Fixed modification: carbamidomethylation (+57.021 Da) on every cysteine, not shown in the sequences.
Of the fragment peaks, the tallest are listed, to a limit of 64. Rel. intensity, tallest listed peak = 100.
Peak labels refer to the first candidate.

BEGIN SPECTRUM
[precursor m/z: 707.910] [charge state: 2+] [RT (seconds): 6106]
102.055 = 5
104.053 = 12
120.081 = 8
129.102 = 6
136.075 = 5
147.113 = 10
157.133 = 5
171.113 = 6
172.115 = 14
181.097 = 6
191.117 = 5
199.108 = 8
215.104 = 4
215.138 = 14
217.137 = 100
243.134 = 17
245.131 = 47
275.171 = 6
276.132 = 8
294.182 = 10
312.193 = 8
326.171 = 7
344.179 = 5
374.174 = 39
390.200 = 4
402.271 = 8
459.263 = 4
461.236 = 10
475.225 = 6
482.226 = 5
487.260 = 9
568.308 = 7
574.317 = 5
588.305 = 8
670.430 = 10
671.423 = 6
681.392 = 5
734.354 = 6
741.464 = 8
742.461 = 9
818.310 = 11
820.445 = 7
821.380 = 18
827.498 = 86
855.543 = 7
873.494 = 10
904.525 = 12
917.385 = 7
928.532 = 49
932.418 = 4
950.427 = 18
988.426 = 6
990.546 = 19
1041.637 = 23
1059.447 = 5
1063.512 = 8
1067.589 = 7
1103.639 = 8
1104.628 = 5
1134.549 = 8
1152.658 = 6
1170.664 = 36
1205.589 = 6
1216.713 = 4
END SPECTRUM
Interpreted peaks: [(147.113, "y1"), (402.271, "y4"), (827.498, "y8"), (1041.637, "y10"), (1170.664, "y11"), (245.131, "b2"), (374.174, "b3"), (487.260, "b4"), (588.305, "b5"), (129.102, "y1-H2O"), (1152.658, "y11-H2O"), (217.137, "a2"), (459.263, "a4"), (171.113, "int(TP-CO)"), (181.097, "int(TP-H2O)"), (199.108, "int(TP)"), (215.138, "int(LT)"), (243.134, "int(IE)"), (294.182, "int(LTP-H2O)"), (312.193, "int(LTP)"), (326.171, "int(ELT-H2O)"), (344.179, "int(ELT)"), (568.308, "int(PSQIAA)"), (102.055, "immonium E"), (104.053, "immonium M")]
Best hit: MIELTPSQIAALK
Posterior probability: 90%
Modified residues: none
Molecular formula: C63H111N15O19S
Monoisotopic mass: 1413.7901 Da
Matched intensity: 58%
Bond coverage: 6 of 12
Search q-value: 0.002
Neutral mass: 1413.805 Da
Stretches of unproven order: M1-I2, P6-I9, A10-L12
Probable co-eluting peptide: VDGDSESQVAAIESCIADGAK, charge 3, m/z 707.99; its peaks: b2 215.104, y3 275.171, y4 390.200, y5 461.236, y6 574.317, y7 734.354, b8 818.310, y8 821.380, b9 917.385, y9 950.427, b10 988.426, y10 1063.512, y11 1134.549, y12 1205.589

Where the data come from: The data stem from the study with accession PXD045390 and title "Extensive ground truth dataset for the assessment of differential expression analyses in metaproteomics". Protease: trypsin. Acquisition details: instrument Orbitrap Exploris 480, fragmentation HCD.